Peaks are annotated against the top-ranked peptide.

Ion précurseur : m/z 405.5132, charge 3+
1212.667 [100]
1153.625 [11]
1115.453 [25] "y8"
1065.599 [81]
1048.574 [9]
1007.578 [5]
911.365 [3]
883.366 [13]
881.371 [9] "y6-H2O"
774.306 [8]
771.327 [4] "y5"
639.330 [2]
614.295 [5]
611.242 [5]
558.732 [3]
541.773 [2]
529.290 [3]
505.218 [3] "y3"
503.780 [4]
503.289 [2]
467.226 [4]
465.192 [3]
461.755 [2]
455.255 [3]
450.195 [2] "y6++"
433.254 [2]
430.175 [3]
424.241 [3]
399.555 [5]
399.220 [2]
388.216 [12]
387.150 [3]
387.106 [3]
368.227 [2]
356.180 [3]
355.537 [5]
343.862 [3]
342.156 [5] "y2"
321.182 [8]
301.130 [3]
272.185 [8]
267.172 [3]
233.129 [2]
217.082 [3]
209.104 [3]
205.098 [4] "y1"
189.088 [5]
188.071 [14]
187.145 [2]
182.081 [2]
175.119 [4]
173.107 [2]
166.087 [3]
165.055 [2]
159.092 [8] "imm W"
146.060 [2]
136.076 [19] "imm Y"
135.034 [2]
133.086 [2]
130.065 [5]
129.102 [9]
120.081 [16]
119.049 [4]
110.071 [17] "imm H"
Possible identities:
* VSEQHEYHW [very high, 99%]
Molecular formula: C55H71N15O17 | Calculated mass: 1213.5152 Da | Mass error: +2.1 ppm | Bond coverage: 6 of 8 | Precursor neutral mass: 1213.518 Da

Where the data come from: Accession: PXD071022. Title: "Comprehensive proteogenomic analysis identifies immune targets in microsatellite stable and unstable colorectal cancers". The sample was taken from Homo sapiens. Sample details: material: primary tumor tissue (colon); clinical group: colorectal adenocarcinoma; extract: HLA class I peptides (W6/32 immunoprecipitation). The peptides under study were measured in the absence of a protease digestion step. Instrument used: Orbitrap Ascend.